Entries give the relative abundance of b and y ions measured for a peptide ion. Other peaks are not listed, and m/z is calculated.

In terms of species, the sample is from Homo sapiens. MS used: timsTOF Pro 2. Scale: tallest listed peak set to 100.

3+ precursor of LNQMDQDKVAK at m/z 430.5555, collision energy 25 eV
317.218[39.3] = y3
356.193[60.2] = b3
402.217[100.0] = y7 2+
445.313[59.2] = y4
467.737[64.0] = y8 2+
531.766[72.5] = y9 2+
560.340[82.5] = y5
588.788[69.7] = y10 2+
688.399[27.5] = y6
803.426[55.9] = y7
934.466[35.5] = y8
1072.509[37.9] = b9

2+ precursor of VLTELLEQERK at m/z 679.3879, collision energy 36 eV
213.160[41.1] = b2
303.214[31.3] = y2
314.207[16.2] = b3
432.257[28.3] = y3
443.250[29.8] = b4
556.334[32.1] = b5
560.315[28.3] = y4
669.418[32.1] = b6
689.358[66.4] = y5
802.442[48.7] = y6
915.526[100.0] = y7
1044.568[74.7] = y8
1145.616[18.1] = y9
1211.663[18.5] = b10
1258.700[17.4] = y10

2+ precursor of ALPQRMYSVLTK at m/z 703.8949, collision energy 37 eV
361.245[100.0] = y3
547.345[92.4] = y5
841.449[50.0] = y7
947.477[50.9] = b8
1046.545[74.5] = b9
1159.629[73.6] = b10
1222.661[60.4] = y10